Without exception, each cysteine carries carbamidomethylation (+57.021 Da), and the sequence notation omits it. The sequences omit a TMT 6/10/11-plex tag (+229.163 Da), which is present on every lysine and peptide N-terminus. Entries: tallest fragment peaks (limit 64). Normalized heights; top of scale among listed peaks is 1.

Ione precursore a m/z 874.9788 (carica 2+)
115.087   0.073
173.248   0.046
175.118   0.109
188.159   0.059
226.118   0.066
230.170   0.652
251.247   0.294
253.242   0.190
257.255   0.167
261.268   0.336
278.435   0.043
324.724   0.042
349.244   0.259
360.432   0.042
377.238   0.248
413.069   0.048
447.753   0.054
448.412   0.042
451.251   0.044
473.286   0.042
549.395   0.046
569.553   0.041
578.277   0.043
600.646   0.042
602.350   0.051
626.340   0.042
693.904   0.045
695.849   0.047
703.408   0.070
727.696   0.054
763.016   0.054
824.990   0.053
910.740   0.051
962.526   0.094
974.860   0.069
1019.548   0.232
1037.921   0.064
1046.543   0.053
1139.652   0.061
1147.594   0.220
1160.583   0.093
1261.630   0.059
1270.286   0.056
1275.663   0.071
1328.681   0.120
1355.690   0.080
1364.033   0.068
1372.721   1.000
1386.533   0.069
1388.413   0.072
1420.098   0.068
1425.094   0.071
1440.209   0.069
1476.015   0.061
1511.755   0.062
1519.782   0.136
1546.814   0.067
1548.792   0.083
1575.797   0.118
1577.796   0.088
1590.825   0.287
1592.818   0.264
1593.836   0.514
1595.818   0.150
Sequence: FPQQGSTANTVTIR (confidence 99%)
PTMs: only the fixed ones; Mass error: +0.6 ppm; Matched intensity: 41%; Backbone bonds with an ion: 9 of 13
Ions assigned:
| m/z | ion |
|---|---|
| 1372.721 | y13 |
| 230.170 | tag ion |
| 349.244 | a1 |
| 377.238 | b1 |
| 1019.548 | y10 |
| 1147.594 | y11 |
| 175.118 | y1 |
| 962.526 | y9 |
| 1160.583 | b9 |
| 1355.690 | y13-NH3 |
| 1275.663 | y12 |
| 703.408 | y6 |
| 1261.630 | b10 |
| 1046.543 | b8 |
| 602.350 | b3 |

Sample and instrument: In terms of species, the sample is from Mytilus galloprovincialis. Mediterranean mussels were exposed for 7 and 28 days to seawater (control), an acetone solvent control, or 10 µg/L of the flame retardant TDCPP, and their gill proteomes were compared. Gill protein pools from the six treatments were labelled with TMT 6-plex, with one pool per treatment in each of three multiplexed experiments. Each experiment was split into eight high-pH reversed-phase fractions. Sample conditions: run type: fraction series; material: gills; mixed conditions: control, solvent control (acetone) and TDCPP 10 µg/L at 7 and 28 days; extract: high pH reversed-phase peptide fraction; fraction: fraction 7. The digestion used trypsin. Measured on LTQ Orbitrap Elite.